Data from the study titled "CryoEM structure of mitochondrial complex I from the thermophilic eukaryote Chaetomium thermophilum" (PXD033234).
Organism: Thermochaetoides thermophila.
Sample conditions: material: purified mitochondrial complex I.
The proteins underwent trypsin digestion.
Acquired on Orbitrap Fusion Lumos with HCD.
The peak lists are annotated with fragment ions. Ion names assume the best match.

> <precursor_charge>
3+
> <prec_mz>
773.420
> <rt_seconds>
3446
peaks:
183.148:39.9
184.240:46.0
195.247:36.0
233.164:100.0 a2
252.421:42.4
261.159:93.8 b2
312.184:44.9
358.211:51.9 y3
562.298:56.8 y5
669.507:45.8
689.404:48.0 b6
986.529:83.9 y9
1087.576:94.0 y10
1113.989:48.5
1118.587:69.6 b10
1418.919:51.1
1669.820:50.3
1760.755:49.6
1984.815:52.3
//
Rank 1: IFAPFLTEQALTDVPLFGPNK [high]
Modified residues: none
Chemical formula: C111H168N24O30
Explained intensity: 54%
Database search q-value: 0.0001
Protein's organism: Chaetomium thermophilum
Residues whose order the peaks leave open: I1-F2, A3-L6, T7-A10, D13-L16, F17-G18, P19-K21